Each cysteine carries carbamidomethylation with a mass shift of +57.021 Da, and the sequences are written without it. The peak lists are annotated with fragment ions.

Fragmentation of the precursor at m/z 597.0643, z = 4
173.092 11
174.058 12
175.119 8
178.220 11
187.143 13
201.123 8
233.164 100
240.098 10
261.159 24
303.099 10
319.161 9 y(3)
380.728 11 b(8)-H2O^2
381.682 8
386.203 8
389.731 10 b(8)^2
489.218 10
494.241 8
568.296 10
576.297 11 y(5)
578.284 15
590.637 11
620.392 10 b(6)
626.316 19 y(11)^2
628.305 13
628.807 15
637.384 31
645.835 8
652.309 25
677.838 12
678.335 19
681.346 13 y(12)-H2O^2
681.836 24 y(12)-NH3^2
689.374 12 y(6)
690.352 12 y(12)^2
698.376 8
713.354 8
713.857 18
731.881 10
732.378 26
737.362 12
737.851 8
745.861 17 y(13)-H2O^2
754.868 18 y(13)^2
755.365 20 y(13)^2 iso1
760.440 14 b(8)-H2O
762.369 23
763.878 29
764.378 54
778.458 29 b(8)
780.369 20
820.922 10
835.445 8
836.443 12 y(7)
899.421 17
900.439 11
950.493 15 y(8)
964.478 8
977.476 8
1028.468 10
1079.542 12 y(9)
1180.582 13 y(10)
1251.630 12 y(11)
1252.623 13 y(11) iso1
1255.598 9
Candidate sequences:
1. KAHVLAASVEQATENFLEKGDK [very strong, 99%]
Mods: none
Molecular formula: C104H169N29O35
Monoisotopic mass: 2384.2336 Da
Intensity explained: 30%
Cleavages seen: 12 of 21
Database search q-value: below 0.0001
Order not fixed by the main ion series: K1-A6, A7-S8, E18-K19, G20-K22

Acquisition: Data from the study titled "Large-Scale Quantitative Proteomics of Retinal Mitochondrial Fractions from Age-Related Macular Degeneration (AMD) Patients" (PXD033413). Sample species: Homo sapiens. The sample: material: retinal pigment epithelium, organelle-enriched fraction; clinical group: early AMD (Minnesota Grading System stage 2). Protease for the digest: trypsin. Measurements were performed with Orbitrap Fusion Lumos as the instrument.